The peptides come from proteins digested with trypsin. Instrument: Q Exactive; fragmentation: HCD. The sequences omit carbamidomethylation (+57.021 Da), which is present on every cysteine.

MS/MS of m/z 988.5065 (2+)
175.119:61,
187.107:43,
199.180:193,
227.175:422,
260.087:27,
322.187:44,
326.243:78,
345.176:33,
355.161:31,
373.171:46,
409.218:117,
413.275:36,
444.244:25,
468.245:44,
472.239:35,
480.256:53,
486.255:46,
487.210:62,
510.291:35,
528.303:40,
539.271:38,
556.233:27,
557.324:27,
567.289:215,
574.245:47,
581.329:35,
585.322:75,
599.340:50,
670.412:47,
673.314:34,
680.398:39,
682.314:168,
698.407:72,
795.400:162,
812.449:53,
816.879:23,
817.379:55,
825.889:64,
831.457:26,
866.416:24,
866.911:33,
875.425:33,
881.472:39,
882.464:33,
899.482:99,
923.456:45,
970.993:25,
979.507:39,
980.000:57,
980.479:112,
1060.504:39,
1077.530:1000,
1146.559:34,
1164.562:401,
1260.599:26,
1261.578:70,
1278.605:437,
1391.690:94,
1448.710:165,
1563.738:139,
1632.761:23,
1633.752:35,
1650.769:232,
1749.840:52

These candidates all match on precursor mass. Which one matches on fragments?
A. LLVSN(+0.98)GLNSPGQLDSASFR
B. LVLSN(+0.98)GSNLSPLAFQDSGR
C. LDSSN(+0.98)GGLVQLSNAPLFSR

Candidate A, LLVSN(+0.98)GLNSPGQLDSASFR.

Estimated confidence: confident, 99%
What each peak is: y1 (175.119), int. VS (187.107), a2 (199.180), b2 (227.175), int. SN(+0.98)G (260.087), y2 (322.187), b3 (326.243), int. SN(+0.98)GL (373.171), y3 (409.218), b4 (413.275), y4 (480.256), b5-H2O (510.291), b5 (528.303), y10^2 (539.271), y5 (567.289), b6 (585.322), a7 (670.412), b7-H2O (680.398), y6 (682.314), b7 (698.407), y7 (795.400), b8 (812.449), y16-H2O^2 (816.879), y16-NH3^2 (817.379), y16^2 (825.889), y17-H2O^2 (866.416), y17-NH3^2 (866.911), y17^2 (875.425), b9-H2O (881.472), b9-NH3 (882.464), b9 (899.482), y8 (923.456), precursor-H2O^2 (979.507), precursor-NH3^2 (980.000), y9 (980.479), y10-NH3 (1060.504), y10 (1077.530), y11-H2O (1146.559), y11 (1164.562), y12-H2O (1260.599), y12-NH3 (1261.578), y12 (1278.605), y13 (1391.690), y14 (1448.710), y15 (1563.738), y16-H2O (1632.761), y16-NH3 (1633.752), y16 (1650.769), y17 (1749.840)